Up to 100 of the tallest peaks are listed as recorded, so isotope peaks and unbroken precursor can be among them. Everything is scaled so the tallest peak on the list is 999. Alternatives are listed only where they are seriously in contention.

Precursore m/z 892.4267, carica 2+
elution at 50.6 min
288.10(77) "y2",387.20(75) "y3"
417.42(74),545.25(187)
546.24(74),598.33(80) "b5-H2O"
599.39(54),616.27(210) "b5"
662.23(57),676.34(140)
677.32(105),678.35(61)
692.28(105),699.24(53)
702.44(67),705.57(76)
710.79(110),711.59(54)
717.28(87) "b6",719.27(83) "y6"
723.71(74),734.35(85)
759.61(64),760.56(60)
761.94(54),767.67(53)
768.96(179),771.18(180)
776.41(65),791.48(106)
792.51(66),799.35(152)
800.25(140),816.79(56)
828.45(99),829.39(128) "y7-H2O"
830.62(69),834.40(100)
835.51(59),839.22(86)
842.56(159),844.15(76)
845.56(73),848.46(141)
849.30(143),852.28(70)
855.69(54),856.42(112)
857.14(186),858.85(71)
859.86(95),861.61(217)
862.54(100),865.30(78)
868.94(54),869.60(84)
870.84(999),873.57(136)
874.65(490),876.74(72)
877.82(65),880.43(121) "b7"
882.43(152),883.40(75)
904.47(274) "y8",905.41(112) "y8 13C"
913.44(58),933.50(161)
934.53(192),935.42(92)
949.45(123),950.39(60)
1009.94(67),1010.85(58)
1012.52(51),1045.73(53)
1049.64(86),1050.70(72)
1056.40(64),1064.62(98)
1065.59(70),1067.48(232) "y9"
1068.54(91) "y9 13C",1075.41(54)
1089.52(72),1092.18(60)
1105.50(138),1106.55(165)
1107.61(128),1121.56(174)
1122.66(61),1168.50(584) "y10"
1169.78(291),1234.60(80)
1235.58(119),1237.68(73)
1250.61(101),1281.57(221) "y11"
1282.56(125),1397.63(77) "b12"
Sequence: [Carbamidomethyl]-GEMKITYGQC[Carbamidomethyl]GDVLR (0.45) / GEM[Carbamidomethyl]KITYGQC[Carbamidomethyl]GDVLR (0.20) / GEMK[Carbamidomethyl]ITYGQC[Carbamidomethyl]GDVLR (0.15) / GE[Carbamidomethyl]MKITYGQC[Carbamidomethyl]GDVLR (0.05)
The site of the modification is ambiguous.

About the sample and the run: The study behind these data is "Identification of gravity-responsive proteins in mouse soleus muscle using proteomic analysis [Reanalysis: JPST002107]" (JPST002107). The sample material stems from Mus musculus. Conditions of this sample: strain: C57BL/6J; material: soleus muscle; treatment: hypergravity. Digestion enzyme: trypsin. The instrument used was LTQ Orbitrap Elite. Fragment masses are of low resolution, good to about 0.5 m/z.